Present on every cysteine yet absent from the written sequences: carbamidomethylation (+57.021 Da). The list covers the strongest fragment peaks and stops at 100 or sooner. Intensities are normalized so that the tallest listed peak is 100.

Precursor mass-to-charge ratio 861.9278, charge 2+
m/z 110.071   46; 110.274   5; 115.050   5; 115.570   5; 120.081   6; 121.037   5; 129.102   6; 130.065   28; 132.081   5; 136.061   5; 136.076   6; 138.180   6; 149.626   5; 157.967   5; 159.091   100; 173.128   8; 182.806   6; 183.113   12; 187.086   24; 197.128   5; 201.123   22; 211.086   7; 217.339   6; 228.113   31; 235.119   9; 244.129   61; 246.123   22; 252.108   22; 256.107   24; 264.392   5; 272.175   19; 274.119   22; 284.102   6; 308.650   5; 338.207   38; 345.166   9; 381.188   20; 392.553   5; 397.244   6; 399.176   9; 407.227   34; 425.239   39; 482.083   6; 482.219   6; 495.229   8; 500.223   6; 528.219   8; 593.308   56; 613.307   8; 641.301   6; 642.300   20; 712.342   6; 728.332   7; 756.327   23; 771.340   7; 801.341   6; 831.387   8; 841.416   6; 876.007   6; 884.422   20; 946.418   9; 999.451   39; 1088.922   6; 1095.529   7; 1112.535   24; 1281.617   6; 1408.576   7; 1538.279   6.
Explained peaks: 110.071 Imm-H, 120.081 Imm-F, 159.091 Imm-W, 173.128 internal LS-CO, 183.113 internal LS-H2O, 197.128 a2, 201.123 internal LS, 235.119 internal HP, 244.129 y2, 246.123 internal SW-CO, 252.108 internal NH, 256.107 internal SW-H2O, 274.119 internal SW, 338.207 b3, 381.188 y3, 397.244 a4, 399.176 internal FNH, 407.227 b4-H2O, 425.239 b4, 495.229 y4, 528.219 internal EFNH, 593.308 b5-H2O, 641.301 y10-NH3²⁺, 642.300 y5, 771.340 y6, 884.422 y7, 999.451 y8, 1112.535 y9
Shortlist:
#1 (-17.03)-QLLSWIDLEFNHPQ (firm, 99%)
Mods: cyclisation to pyroglutamate on the N-terminus | Theoretical neutral mass: 1721.8413 Da | Mass error: -0.2 ppm | Intensity explained: 67% | Bonds covered: 10 of 13 | Protein match: Klotho (KL, Q9UEF7) | Residues: 396-409 | Protein's organism: Homo sapiens | Observed mass: 1721.841 Da | Residues the ladder does not order: Q1-L3, P13-Q14

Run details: Source organism: Homo sapiens. Recorded for this sample: method: PRM, Q Exactive, gel band 75-150 kDa; material: recombinant human full-length alpha-Klotho protein (control). Fragmentation = HCD.